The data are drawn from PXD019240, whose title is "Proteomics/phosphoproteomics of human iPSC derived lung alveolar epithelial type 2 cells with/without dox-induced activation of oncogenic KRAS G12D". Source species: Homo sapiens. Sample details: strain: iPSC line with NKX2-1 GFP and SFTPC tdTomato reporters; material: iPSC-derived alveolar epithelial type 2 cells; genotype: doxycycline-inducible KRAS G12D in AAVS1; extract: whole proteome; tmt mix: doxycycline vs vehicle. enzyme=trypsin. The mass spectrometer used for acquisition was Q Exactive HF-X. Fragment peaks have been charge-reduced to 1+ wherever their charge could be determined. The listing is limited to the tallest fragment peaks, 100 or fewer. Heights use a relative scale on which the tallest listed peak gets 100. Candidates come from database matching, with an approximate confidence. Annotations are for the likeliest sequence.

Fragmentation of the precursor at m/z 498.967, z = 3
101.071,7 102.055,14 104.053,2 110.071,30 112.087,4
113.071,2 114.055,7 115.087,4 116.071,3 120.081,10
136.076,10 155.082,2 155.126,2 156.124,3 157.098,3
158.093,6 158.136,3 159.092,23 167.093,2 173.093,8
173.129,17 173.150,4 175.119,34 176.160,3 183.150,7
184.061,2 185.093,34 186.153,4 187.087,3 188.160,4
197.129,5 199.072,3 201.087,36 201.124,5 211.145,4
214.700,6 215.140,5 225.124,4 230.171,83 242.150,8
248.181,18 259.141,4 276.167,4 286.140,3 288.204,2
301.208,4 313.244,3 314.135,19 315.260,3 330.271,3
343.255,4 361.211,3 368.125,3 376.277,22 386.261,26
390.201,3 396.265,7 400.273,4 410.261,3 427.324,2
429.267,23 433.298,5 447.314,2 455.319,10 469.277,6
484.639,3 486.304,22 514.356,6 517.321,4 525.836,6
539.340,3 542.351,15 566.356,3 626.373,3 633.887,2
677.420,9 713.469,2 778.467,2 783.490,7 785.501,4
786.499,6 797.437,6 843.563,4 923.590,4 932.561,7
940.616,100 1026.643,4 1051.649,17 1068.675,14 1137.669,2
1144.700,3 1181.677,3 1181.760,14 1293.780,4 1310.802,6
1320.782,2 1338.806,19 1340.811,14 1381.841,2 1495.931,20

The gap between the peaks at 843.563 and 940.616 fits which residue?
The residue matching the gap of 97.053 is proline (P), residue mass 97.053.

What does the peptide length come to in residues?
11 residues in total.

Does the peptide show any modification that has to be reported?
Yes. Present: acetylation on the N-terminus and a TMT 6/10/11-plex tag on K7.

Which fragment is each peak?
[(175.12, "y1 +R"), (276.17, "y2 +T"), (486.30, "y4 +PL"), (843.56, "y5 +K[TMT6plex]"), (940.62, "y6 +P"), (1068.68, "y7 +Q"), (1181.76, "y8 +I"), (1310.80, "y9 +E"), (1381.84, "y10 +A"), (114.06, "b1 +[Acetyl]-A"), (185.09, "b2 +A"), (314.14, "b3 +E"), (1320.78, "b10"), (158.09, "y1-NH3"), (259.14, "y2-NH3"), (469.28, "y4-NH3"), (923.59, "y6-NH3"), (1051.65, "y7-NH3"), (525.84, "y7-H2O²⁺"), (1293.78, "y9-NH3"), (157.10, "a2"), (286.14, "a3"), (101.07, "imm Q"), (102.06, "imm E"), (112.09, "imm R-NH3"), (230.17, "tag ion")]

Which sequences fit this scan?
1. [Acetyl]-AAEIQPK[TMT6plex]PLTR - 99%